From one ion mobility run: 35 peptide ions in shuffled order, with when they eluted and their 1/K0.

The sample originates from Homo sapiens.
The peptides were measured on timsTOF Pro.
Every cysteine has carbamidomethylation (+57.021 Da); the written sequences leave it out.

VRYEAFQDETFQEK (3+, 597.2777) RT 43.8 min; 1/K0 = 0.816
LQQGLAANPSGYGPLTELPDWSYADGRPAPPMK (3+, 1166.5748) RT 82.3 min; 1/K0 = 1.104
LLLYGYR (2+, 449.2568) RT 51.1 min; 1/K0 = 0.797
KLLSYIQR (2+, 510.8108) RT 34.7 min; 1/K0 = 0.874
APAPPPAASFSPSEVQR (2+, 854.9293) RT 48.1 min; 1/K0 = 1.069
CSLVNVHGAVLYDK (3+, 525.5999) RT 47.4 min; 1/K0 = 0.827
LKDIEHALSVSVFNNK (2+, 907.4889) RT 58.2 min; 1/K0 = 1.140
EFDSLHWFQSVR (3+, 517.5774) RT 69.9 min; 1/K0 = 0.795
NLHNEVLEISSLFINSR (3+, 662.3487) RT 89.5 min; 1/K0 = 0.950
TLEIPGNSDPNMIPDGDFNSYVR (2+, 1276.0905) RT 79.8 min; 1/K0 = 1.291
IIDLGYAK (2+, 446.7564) RT 44.5 min; 1/K0 = 0.807
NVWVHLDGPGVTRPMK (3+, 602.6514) RT 49.1 min; 1/K0 = 0.877
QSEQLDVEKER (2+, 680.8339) RT 22.1 min; 1/K0 = 0.964
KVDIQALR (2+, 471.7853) RT 29.7 min; 1/K0 = 0.817
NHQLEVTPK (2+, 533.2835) RT 17.4 min; 1/K0 = 0.905
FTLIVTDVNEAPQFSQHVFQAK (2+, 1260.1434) RT 80.5 min; 1/K0 = 1.345
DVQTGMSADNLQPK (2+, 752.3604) RT 41.5 min; 1/K0 = 1.004
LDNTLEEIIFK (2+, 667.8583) RT 83.6 min; 1/K0 = 0.965
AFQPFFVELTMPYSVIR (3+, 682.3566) RT 105.8 min; 1/K0 = 0.971
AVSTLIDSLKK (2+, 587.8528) RT 46.4 min; 1/K0 = 0.944
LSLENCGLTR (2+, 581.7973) RT 43.4 min; 1/K0 = 0.894
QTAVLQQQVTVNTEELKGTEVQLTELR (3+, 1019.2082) RT 75.2 min; 1/K0 = 1.114
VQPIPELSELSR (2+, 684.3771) RT 64.9 min; 1/K0 = 0.975
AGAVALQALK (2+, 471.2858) RT 41.0 min; 1/K0 = 0.817
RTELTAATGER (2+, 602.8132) RT 18.1 min; 1/K0 = 0.913
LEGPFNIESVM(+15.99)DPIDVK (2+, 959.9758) RT 81.5 min; 1/K0 = 1.153
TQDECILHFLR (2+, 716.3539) RT 61.6 min; 1/K0 = 1.027
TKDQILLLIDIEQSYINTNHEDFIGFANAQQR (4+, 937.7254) RT 101.4 min; 1/K0 = 0.965
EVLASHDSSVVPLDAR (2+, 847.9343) RT 46.0 min; 1/K0 = 1.094
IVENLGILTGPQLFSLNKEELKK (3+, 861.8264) RT 78.7 min; 1/K0 = 1.054
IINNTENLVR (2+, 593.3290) RT 36.9 min; 1/K0 = 0.889
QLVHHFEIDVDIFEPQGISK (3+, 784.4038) RT 76.0 min; 1/K0 = 1.024
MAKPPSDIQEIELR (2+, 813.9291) RT 50.1 min; 1/K0 = 1.055
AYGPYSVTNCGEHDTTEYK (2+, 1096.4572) RT 38.1 min; 1/K0 = 1.206
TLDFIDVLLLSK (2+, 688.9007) RT 104.9 min; 1/K0 = 1.019